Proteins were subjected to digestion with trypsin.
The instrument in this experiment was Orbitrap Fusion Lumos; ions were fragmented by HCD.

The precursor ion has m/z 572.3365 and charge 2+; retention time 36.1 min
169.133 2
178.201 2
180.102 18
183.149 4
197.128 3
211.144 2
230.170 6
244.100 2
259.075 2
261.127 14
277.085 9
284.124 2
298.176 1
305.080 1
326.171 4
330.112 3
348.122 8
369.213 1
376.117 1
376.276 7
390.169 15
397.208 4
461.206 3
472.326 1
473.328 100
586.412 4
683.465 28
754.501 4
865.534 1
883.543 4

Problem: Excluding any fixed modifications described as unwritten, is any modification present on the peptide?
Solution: Affirmative: oxidation on M2 and a TMT 6/10/11-plex tag on K8.

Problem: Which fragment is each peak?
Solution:
376.28,y1+
473.33,y2+
586.41,y3+
683.47,y4+
754.50,y5+
883.54,y6+
261.13,b2+
390.17,b3+
461.21,b4+
865.53,y6-H2O+
197.13,b2-CH4SO+
326.17,b3-CH4SO+
397.21,b4-CH4SO+
183.15,PI-CO internal
211.14,PI internal
259.08,M(ox)E-H2O internal
277.09,M(ox)E internal
330.11,M(ox)EA-H2O internal
348.12,M(ox)EA internal
230.17,intact tag

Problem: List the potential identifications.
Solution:
1. IM(ox)EAPIPK(tmt): secure